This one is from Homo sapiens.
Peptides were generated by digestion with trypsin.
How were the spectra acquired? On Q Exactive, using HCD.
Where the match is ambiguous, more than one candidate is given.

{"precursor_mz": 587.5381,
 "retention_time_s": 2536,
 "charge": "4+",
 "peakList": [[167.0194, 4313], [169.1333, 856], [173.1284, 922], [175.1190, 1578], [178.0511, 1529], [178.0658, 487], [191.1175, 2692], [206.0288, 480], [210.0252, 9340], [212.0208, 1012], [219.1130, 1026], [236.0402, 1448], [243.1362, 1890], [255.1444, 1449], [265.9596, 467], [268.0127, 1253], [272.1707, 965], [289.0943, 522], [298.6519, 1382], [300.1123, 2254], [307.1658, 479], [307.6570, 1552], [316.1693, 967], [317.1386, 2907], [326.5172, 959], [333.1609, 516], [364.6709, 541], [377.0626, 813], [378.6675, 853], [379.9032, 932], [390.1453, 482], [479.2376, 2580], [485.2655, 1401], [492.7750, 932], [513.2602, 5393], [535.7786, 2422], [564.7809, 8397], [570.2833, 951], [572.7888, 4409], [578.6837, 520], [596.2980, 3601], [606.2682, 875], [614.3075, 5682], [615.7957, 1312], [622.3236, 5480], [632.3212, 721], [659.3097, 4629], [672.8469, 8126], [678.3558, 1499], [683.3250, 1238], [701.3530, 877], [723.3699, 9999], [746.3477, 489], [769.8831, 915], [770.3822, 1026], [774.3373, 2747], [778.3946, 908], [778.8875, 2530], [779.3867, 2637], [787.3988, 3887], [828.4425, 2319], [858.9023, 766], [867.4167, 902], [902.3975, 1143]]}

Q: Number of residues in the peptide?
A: 19 residues.

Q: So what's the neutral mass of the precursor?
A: By the relation M = (m/z − 1.00728) × 4, M is 2346.123 Da.

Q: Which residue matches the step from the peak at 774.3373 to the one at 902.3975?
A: Delta = 128.0602; match: glutamine (Q) (residue mass 128.0586).

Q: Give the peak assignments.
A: 175.1190 is y1 +R; 272.1707 is y2 +P; 632.3212 is y5 +TC[Carbamidomethyl]V; 828.4425 is y7 +PV; 492.7750 is y8 2+ +R; 572.7888 is y9 2+ +C[Carbamidomethyl]; 622.3236 is y10 2+ +V; 672.8469 is y11 2+ +T; 723.3699 is y12 2+ +T; 787.3988 is y13 2+ +Q; 867.4167 is y14 2+ +C[Carbamidomethyl]; 317.1386 is b2 +C[Carbamidomethyl]R; 513.2602 is b4 +PV; 614.3075 is b5 +T; 307.6570 is b5 2+; 774.3373 is b6 +C[Carbamidomethyl]; 902.3975 is b7 +Q; 255.1444 is y2-NH3; 778.3946 is y13-H2O 2+; 778.8875 is y13-NH3 2+; 858.9023 is y14-NH3 2+; 300.1123 is b2-NH3; 596.2980 is b5-H2O; 298.6519 is b5-H2O 2+; 378.6675 is b6-H2O 2+; 485.2655 is a4; 746.3477 is a6; 289.0943 is internal C[Carbamidomethyl]Q; 390.1453 is internal TC[Carbamidomethyl]Q; 779.3867 is y13-NH3 2+ M+1

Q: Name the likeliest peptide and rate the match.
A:
#1 C[Carbamidomethyl]RPVTC[Carbamidomethyl]QTTVC[Carbamidomethyl]RPVTC[Carbamidomethyl]VPR, 99%

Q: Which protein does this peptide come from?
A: Keratin-associated protein 2-1 (KRTAP2-1, Q9BYU5), residues 31 to 49 (other genes whose proteins hold it: 2).